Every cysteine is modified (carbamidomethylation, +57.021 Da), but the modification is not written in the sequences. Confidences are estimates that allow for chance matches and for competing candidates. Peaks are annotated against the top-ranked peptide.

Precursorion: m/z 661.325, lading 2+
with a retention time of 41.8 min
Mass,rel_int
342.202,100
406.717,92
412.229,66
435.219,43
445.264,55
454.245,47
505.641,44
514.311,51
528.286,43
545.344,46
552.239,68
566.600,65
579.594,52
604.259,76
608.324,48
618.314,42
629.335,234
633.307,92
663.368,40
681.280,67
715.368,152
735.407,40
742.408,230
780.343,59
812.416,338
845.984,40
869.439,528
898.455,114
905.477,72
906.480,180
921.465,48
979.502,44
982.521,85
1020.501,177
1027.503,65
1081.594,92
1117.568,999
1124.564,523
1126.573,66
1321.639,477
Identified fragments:
- 514.31: y5+
- 629.34: y6+
- 742.41: y7+
- 905.48: y8+
- 1020.50: y9+
- 1117.57: y10+
- 1321.64: prec+
- 604.26: int PDYLD
ID: GFPDYLDGGKPR, probability 99%
Mods: none | Molecular formula: C60H88N16O18 | Calculated mass: 1320.6463 Da | Explained intensity: 41% | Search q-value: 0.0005 | Neutral mass: 1320.635 Da | Stretches of unproven order: G1-F2, G8-R12

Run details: Digest: trypsin. The instrument was timsTOF Pro.